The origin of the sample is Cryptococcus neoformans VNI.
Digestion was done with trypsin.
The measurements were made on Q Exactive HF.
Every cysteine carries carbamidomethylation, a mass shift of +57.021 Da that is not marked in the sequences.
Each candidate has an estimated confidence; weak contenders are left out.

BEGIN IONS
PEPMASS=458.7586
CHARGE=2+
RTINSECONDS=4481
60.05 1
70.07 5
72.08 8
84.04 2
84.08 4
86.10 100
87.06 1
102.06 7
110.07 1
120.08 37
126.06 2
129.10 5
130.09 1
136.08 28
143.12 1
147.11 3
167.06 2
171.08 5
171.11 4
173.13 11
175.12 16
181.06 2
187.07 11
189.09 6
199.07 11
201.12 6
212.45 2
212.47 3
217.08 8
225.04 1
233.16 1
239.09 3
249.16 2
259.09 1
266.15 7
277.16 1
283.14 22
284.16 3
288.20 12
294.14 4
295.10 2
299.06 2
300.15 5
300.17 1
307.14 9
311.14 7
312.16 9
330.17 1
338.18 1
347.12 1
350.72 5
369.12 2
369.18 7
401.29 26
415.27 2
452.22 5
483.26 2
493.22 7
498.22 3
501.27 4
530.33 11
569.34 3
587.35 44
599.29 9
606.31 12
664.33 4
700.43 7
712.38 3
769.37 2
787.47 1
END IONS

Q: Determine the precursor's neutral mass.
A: Using (m/z − 1.00728) × 2, the mass is 915.503 Da.

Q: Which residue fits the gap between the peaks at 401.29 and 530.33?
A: The residue mass of glutamate (E) is 129.04, which matches the gap of 129.04.

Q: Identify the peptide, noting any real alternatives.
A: ESLGELLR
Reliability: almost certain, 99%
Lower-ranked matches: n/a

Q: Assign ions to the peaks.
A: 60.05 immonium S, 84.04 immonium E-H2O, 86.10 immonium L/I, 102.06 a(1), 143.12 int LG-CO, 171.11 int LG, 173.13 int SL-CO, 175.12 y(1), 187.07 int GE, 189.09 a(2), 199.07 b(2)-H2O, 201.12 int SL, 217.08 b(2), 288.20 y(2), 300.15 int LGE, 312.16 b(3)-H2O, 330.17 b(3), 350.72 y(6)²⁺, 369.18 b(4)-H2O, 401.29 y(3), 498.22 b(5)-H2O, 530.33 y(4), 569.34 y(5)-H2O, 587.35 y(5), 700.43 y(6), 787.47 y(7)
Apparently also in the isolation window: KGDSLYLFNYR (3+, m/z 459.24): 338.18 y(2), 452.22 y(3), 501.27 b(5), 599.29 y(4), 664.33 b(6), 712.38 y(5)